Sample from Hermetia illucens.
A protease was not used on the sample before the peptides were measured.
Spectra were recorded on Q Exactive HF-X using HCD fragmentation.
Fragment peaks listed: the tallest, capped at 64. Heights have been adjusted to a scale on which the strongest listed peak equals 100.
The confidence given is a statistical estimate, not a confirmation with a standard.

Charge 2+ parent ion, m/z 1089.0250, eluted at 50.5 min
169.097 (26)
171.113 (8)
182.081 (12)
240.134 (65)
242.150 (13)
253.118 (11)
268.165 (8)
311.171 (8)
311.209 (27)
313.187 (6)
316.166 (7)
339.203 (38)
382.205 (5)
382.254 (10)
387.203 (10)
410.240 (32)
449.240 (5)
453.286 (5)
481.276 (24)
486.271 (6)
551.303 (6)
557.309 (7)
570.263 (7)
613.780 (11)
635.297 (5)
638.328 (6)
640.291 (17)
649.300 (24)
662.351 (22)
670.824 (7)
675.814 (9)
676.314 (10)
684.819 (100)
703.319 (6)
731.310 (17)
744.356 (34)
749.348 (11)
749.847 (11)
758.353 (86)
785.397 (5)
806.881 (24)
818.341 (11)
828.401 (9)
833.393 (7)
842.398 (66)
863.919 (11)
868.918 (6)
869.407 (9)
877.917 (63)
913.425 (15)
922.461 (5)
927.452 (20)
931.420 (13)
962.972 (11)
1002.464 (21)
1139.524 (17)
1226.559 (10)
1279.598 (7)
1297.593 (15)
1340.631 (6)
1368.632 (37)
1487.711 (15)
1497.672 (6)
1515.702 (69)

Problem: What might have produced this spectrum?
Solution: ASSYNAHSIAHSAAFPAAVAAY
How sure: 99%
Alternatives: none close

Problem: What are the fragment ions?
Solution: 169.10 (int PA); 171.11 (int AV); 182.08 (y1); 240.13 (int PAA); 242.15 (int AAV); 253.12 (y2); 313.19 (int AAVA); 316.17 (int AFP); 339.20 (int PAAV); 387.20 (int AAFP); 410.24 (int PAAVA); 481.28 (int PAAVAA); 570.26 (b11^2+); 613.78 (b12^2+); 640.29 (b13-18^2+); 649.30 (b13^2+); 662.35 (y7); 675.81 (b14-18^2+); 676.31 (b14-18^2+ isotope); 684.82 (b14^2+); 703.32 (a7); 731.31 (b7); 749.35 (b15-18^2+); 749.85 (b15-18^2+ isotope); 758.35 (b15^2+); 806.88 (b16^2+); 818.34 (b8); 833.39 (b17-18^2+); 842.40 (b17^2+); 868.92 (b18-18^2+); 869.41 (b18-17^2+); 877.92 (b18^2+); 913.43 (b9-18); 927.45 (b19^2+); 931.42 (b9); 962.97 (b20^2+); 1002.46 (b10); 1139.52 (b11); 1226.56 (b12); 1297.59 (b13); 1340.63 (a14); 1368.63 (b14); 1487.71 (a15); 1515.70 (b15)

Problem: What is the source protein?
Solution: Cuticle protein 16.5 (HERILL_LOCUS5705, A0A7R8UL81), residues 54 to 75; number of other genes with the same peptide: 2.

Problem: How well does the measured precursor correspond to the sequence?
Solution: The calculated m/z equals 1089.0242; accordingly, the error equals +0.8 ppm.

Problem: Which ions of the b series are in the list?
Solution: b7, b8, b9, b10, b11, b12, b13, b14, b15, b16, b17, b18, b19 and b20.